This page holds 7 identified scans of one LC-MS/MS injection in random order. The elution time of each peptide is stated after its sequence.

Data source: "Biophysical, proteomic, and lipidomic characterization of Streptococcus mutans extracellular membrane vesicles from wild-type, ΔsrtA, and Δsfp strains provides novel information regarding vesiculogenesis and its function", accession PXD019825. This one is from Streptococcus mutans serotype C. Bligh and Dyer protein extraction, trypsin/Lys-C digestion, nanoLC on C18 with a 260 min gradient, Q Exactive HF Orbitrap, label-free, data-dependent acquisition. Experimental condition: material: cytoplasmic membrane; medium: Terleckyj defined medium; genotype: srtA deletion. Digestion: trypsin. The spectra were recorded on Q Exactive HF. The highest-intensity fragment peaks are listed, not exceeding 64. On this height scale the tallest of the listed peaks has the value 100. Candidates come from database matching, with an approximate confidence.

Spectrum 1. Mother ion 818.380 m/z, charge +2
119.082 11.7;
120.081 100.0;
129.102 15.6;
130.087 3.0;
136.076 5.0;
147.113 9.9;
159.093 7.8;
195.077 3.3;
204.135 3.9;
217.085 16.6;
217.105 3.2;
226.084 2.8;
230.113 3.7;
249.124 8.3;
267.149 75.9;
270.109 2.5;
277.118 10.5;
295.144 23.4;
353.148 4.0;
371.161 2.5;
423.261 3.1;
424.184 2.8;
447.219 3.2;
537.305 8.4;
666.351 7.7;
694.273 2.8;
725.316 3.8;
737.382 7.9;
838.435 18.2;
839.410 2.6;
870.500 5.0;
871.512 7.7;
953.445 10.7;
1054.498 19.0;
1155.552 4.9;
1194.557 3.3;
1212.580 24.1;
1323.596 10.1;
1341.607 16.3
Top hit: FFEGTTDTAENYIK - 99%
Fragment assignments: 147.11 is y1, 423.26 is y3, 537.31 is y4, 666.35 is y5, 737.38 is y6, 838.44 is y7, 953.45 is y8, 1054.50 is y9, 1155.55 is y10, 1212.58 is y11, 1341.61 is y12, 295.14 is b2, 424.18 is b3, 129.10 is y1-H2O, 130.09 is y1-NH3, 1194.56 is y11-H2O, 1323.60 is y12-H2O, 267.15 is a2, 249.12 is int FE-CO, 277.12 is int FE, 120.08 is Imm-F, 136.08 is Imm-Y
tR = 69.1 min

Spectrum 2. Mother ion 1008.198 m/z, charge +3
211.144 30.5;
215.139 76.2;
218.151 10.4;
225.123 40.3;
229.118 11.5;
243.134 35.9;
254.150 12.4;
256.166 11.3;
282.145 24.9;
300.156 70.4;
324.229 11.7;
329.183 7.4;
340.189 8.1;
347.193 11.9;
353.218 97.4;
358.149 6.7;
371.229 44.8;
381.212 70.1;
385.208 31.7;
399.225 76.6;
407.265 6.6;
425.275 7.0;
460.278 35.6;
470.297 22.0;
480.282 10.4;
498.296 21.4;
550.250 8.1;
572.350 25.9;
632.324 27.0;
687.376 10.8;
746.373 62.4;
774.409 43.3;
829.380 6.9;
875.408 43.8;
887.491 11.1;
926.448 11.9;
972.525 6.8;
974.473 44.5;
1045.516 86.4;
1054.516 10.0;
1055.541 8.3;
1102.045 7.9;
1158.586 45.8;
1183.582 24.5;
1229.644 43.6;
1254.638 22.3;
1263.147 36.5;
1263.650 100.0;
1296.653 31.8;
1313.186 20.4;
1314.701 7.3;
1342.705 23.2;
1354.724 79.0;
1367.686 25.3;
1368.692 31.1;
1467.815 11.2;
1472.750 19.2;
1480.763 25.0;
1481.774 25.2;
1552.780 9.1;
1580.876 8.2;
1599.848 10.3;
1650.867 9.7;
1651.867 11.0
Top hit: EIGVVPLLTNEEEKELAIAVENGDLEAK - 99%
Fragment assignments: 218.15 is y2, 347.19 is y3, 460.28 is y4, 632.32 is y6, 746.37 is y7, 875.41 is y8, 974.47 is y9, 1045.52 is y10, 1158.59 is y11, 1229.64 is y12, 1342.71 is y13, 1599.85 is y15, 1263.15 is y23^2, 243.13 is b2, 300.16 is b3, 399.23 is b4, 498.30 is b5, 329.18 is y3-H2O, 1254.64 is y23-NH3^2, 225.12 is b2-H2O, 282.15 is b3-H2O, 381.21 is b4-H2O, 480.28 is b5-H2O, 215.14 is a2, 371.23 is a4, 470.30 is a5, 211.14 is int PL, 229.12 is int VE, 256.17 is int GVV, 324.23 is int PLL, 353.22 is int GVVP, 425.28 is int PLLT, 1263.65 is y23^2 iso1
tR = 121.5 min

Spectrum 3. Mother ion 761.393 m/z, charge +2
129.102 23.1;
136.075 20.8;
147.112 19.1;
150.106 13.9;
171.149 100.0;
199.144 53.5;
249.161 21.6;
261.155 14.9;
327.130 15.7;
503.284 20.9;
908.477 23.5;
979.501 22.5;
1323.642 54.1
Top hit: VVESQAELYELNK - 99%
Fragment assignments: 147.11 is y1, 261.16 is y2, 503.28 is y4, 908.48 is y7, 979.50 is y8, 1323.64 is y11, 199.14 is b2, 129.10 is y1-H2O, 171.15 is a2, 136.08 is Imm-Y
tR = 50.7 min

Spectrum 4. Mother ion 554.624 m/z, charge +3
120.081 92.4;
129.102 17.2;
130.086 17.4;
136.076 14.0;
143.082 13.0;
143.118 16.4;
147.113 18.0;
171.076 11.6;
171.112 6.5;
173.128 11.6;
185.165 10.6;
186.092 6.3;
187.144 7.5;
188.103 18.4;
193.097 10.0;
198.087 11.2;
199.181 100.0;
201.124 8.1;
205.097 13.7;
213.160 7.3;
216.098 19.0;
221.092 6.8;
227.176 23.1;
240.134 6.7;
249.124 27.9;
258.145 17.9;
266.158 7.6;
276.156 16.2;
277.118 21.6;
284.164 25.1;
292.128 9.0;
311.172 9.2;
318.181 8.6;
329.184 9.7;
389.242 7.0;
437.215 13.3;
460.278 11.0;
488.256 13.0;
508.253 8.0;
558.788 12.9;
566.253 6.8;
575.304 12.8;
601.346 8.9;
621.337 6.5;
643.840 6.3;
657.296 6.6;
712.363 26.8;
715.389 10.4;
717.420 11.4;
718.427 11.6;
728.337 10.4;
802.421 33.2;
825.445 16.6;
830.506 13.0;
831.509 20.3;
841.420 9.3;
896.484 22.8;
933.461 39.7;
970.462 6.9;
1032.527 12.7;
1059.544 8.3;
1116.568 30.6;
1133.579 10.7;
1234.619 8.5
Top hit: NTIVTTVMSNLGFHK - 90%
Fragment assignments: 147.11 is y1, 488.26 is y4, 601.35 is y5, 715.39 is y6, 802.42 is y7, 933.46 is y8, 1032.53 is y9, 1133.58 is y10, 1234.62 is y11, 216.10 is b2, 329.18 is b3, 129.10 is y1-H2O, 130.09 is y1-NH3, 508.25 is y9-NH3^2, 198.09 is b2-H2O, 311.17 is b3-H2O, 188.10 is a2, 318.18 is int LGF, 120.08 is Imm-F
Further peaks fit a co-eluting peptide: LIFGIGYALHDAIEK, charge 3, m/z 553.97; its peaks: 227.18 is b2, 276.16 is y2, 389.24 is y3, 460.28 is y4, 575.30 is y5, 712.36 is y6, 825.45 is y7, 896.48 is y8, 1059.54 is y9, 1116.57 is y10
tR = 93.3 min

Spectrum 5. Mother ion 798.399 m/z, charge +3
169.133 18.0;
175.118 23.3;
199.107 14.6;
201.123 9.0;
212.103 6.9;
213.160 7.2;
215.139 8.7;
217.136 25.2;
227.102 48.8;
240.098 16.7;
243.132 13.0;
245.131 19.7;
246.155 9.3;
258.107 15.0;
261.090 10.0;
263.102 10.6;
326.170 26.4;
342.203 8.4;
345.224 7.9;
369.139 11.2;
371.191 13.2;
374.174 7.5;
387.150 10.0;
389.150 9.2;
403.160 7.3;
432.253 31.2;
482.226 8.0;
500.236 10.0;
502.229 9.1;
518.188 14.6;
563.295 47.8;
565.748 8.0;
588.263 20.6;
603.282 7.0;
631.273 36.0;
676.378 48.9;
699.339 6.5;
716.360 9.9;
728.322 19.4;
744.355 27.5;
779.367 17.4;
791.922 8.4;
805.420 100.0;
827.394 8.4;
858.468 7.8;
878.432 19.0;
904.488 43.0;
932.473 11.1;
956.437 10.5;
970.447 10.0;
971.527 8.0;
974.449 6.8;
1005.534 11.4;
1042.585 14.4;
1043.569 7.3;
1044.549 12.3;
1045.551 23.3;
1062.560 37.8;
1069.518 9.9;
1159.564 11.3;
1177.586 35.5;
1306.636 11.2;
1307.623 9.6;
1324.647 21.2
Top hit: IMEQEIPEVFDGTVEIMSVAR - 99%
Fragment assignments: 175.12 is y1, 246.16 is y2, 345.22 is y3, 432.25 is y4, 563.30 is y5, 676.38 is y6, 805.42 is y7, 904.49 is y8, 1005.53 is y9, 1062.56 is y10, 1177.59 is y11, 1324.65 is y12, 245.13 is b2, 374.17 is b3, 502.23 is b4, 631.27 is b5, 744.36 is b6, 970.45 is b8, 1069.52 is b9, 1044.55 is y10-H2O, 1159.56 is y11-H2O, 1306.64 is y12-H2O, 1307.62 is y12-NH3, 217.14 is a2, 603.28 is a5, 716.36 is a6, 199.11 is int PE-CO, 201.12 is int TV, 215.14 is int EI-CO, 227.10 is int PE, 240.10 is int EQ-H2O, 243.13 is int EI, 258.11 is int EQ, 261.09 is int ME, 263.10 is int FD, 326.17 is int PEV, 342.20 is int VEI, 369.14 is int EQE-H2O, 371.19 is int QEI, 387.15 is int EQE, 500.24 is int EQEI, 518.19 is int MEQE, 588.26 is int PEVFD
tR = 126.1 min

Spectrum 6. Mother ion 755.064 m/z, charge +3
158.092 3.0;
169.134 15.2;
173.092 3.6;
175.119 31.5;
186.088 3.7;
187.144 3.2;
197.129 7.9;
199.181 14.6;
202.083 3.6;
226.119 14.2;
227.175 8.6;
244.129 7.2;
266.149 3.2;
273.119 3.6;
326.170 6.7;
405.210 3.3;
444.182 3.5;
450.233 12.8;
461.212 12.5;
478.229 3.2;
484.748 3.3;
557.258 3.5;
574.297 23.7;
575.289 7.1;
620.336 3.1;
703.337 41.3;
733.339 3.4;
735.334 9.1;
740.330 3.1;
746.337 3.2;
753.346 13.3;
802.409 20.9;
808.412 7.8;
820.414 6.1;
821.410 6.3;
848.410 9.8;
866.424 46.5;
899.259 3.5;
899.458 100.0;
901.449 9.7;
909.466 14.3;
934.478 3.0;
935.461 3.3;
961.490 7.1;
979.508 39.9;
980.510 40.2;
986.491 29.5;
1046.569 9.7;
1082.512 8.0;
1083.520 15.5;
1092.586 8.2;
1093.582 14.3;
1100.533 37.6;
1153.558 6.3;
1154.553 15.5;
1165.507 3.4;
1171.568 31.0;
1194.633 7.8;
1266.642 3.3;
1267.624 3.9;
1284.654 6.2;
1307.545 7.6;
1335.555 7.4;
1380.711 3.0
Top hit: YKADSSTILIANSPVELNGDR - 90%
Fragment assignments: 175.12 is y1, 461.21 is y4, 574.30 is y5, 703.34 is y6, 802.41 is y7, 899.46 is y8, 450.23 is y8^2, 986.49 is y9, 1100.53 is y10, 1171.57 is y11, 1284.65 is y12, 478.23 is b4, 753.35 is b7, 866.42 is b8, 979.51 is b9, 1092.59 is b10, 158.09 is y1-NH3, 273.12 is y2-NH3, 444.18 is y4-NH3, 484.75 is y9-H2O^2, 1082.51 is y10-H2O, 1153.56 is y11-H2O, 1154.55 is y11-NH3, 1266.64 is y12-H2O, 1267.62 is y12-NH3, 1380.71 is y13-NH3, 735.33 is b7-H2O, 848.41 is b8-H2O, 961.49 is b9-H2O, 169.13 is int PV-CO, 186.09 is int AN, 197.13 is int PV, 199.18 is int IL-CO, 202.08 is int NS, 227.18 is int IL, 326.17 is int PVE, 980.51 is b9 iso1
tR = 69.5 min

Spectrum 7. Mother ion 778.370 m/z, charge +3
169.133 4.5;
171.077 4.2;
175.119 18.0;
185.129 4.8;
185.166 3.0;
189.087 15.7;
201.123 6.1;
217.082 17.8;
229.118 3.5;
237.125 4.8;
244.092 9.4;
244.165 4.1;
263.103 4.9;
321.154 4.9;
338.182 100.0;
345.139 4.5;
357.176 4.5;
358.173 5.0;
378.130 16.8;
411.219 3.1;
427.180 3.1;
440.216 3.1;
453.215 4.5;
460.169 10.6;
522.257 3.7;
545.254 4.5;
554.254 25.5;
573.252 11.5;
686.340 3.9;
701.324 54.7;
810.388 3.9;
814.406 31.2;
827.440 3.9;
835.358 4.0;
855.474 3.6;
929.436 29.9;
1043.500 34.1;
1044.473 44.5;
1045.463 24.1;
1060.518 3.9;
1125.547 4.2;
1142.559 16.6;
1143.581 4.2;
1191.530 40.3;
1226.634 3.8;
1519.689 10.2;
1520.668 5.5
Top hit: SEQDLLKNDVFDDLFTDYR - 99%
Fragment assignments: 175.12 is y1, 338.18 is y2, 453.22 is y3, 554.25 is y4, 701.32 is y5, 814.41 is y6, 929.44 is y7, 1044.47 is y8, 1191.53 is y9, 217.08 is b2, 345.14 is b3, 460.17 is b4, 573.25 is b5, 686.34 is b6, 1043.50 is b9, 522.26 is b9^2, 1142.56 is b10, 1519.69 is b13, 321.15 is y2-NH3, 1125.55 is b10-NH3, 189.09 is a2, 545.25 is a5, 201.12 is int DL-CO, 229.12 is int DL, 244.09 is int QD, 263.10 is int FD, 357.18 is int QDL, 358.17 is int KND, 378.13 is int FDD
tR = 115.4 min